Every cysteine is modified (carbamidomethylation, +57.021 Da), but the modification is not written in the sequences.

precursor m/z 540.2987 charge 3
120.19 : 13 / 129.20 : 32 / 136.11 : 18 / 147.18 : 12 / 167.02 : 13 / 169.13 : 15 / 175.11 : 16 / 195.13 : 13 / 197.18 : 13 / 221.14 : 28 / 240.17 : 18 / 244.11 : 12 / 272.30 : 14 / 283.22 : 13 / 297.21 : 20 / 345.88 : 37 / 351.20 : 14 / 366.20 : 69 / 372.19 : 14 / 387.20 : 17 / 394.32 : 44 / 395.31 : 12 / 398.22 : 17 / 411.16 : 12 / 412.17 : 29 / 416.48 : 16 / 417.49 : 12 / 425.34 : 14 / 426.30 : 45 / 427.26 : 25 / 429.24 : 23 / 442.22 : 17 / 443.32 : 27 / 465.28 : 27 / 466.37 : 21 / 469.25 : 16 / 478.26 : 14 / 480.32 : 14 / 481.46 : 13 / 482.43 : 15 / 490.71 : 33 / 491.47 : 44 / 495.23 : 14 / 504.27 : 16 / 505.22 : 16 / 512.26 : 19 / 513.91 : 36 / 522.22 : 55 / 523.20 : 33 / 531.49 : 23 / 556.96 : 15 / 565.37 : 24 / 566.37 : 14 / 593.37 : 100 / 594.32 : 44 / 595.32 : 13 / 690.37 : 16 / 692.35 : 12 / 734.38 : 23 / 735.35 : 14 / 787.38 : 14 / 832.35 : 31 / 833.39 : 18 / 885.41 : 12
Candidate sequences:
* LRPLLPPPAGT[Phospho]PGPR (0.99)
Elemental formula: C71H120N21O20P | Share of listed intensity explained: 36% | From protein: Transmembrane protein 278 (TMEM278, A6NKF7) | Species: Homo sapiens | Measured neutral mass: 1617.874 Da | Order not fixed by the main ion series: L1-L4, P8-A9, G10-T11, P12-G13
Ion assignments: y1 +R (175.11), y2 +P (272.30), y4 +PG (426.30), y8 (832.35), y9^2+ +P (465.28), y10^2+ +P (513.91), b4 (480.32), b5 +L (593.37), b5^2+ (297.21), b6 +P (690.37), b6^2+ (345.88), b7 +P (787.38), b7^2+ (394.32), b9^2+ +PA (478.26), y8-H3PO4 (734.38), y9-H3PO4^2+ or y8^2+ (416.48), b5 13C (594.32), y8 13C (833.39)

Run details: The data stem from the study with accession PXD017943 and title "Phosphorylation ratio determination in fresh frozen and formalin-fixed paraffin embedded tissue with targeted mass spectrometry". The material is from Homo sapiens. Recorded for this sample: material: fresh frozen brain tissue; clinical group: normal brain. MS/MS acquired on Orbitrap Fusion Lumos. The fragment scans are low resolution (about ±0.5 m/z).